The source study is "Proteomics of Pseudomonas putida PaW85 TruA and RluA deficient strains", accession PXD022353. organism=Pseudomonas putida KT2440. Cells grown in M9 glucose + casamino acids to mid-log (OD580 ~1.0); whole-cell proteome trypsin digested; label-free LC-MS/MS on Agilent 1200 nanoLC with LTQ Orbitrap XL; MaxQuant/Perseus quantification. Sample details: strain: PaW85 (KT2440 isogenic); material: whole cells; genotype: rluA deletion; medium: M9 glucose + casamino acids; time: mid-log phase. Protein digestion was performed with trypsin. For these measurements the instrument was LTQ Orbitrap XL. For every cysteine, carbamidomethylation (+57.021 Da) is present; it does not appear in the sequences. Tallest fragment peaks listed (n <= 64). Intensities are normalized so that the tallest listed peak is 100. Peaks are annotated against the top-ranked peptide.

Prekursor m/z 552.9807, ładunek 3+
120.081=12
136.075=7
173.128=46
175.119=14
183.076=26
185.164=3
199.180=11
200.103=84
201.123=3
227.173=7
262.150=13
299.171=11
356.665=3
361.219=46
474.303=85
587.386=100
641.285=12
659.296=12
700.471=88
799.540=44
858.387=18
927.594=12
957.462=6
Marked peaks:
mz,ion
175.12,y1 +R
262.15,y2 +S
361.22,y3 +V
474.30,y4 +L
587.39,y5 +L
700.47,y6 +L
799.54,y7 +V
927.59,y8 +Q
200.10,b2 +AQ
299.17,b3 +V
659.30,b7
858.39,b9 +AQ
957.46,b10 +V
183.08,b2-NH3
641.29,b7-H2O
199.18,int(LL-CO)
227.17,int(LL)
First choice: AQVSDASAQVLLLVSR
Conf.: confident
Modifications: none
Theoretical neutral mass: 1655.9206 Da
Error: -0.2 ppm
Measured neutral mass: 1655.920 Da
Order not shown by the fragments: A1-Q2, S4-S7